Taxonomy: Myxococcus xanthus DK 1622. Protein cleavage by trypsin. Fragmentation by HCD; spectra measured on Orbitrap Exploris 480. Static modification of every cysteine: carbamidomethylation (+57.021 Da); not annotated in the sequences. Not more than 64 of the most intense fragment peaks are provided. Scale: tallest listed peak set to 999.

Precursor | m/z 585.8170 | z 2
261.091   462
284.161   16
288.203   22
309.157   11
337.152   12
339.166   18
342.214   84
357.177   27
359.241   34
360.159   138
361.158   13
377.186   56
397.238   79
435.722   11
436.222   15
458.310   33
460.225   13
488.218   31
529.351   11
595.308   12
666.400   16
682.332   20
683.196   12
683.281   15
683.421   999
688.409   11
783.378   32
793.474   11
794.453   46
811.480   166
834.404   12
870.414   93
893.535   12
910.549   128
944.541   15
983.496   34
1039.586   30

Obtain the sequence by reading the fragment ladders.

The precursor has m/z 585.8170 and charge 2+, which gives a neutral mass of 1169.619 Da.

Here is the y series, read from the C-terminus and starting from water plus a proton (19.018):
y2 288.203: +269.185 = a mass that would fit L/I + R
y3 359.241: +71.038 = A
y4 458.310: +99.069 = V
y5 529.351: +71.041 = A
y7 683.421: +154.070 = a mass that would fit G + P
y8 811.480: +128.059 = Q
y9 910.549: +99.069 = V
y10 1039.586: +129.037 = E
Step from the final y ion to the whole peptide (MH+): 131.04 = M

With a proton (1.007) as the starting point, the b ladder from the N-terminus reads:
b2 261.091: +260.084 = a mass that would fit E + M
b3 360.159: +99.068 = V
b4 488.218: +128.059 = Q

Reading, N- to C-terminus: MEVQ[154.070 Da]AVA[269.185 Da] (unresolved stretches are given as masses).

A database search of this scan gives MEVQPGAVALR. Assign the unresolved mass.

- PG: calculated 154.074, observed 154.070
- LR: calculated 269.185, observed 269.185
The peptide's calculated mass is 1169.623 Da.

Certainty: very strong, 99%
Peaks accounted for:
261.091  b2
288.203  y2
339.166  internal EVQ-H2O
342.214  y7(2+)
357.177  internal EVQ
359.241  y3
360.159  b3
458.310  y4
460.225  a4
488.218  b4
529.351  y5
666.400  y7-NH3
683.421  y7
794.453  y8-NH3
811.480  y8
910.549  y9
1039.586  y10
Likely co-fragmented peptide: TSLSTSYAWR [z=2] - y5 682.332, y6 783.378, y7 870.414, y8 983.496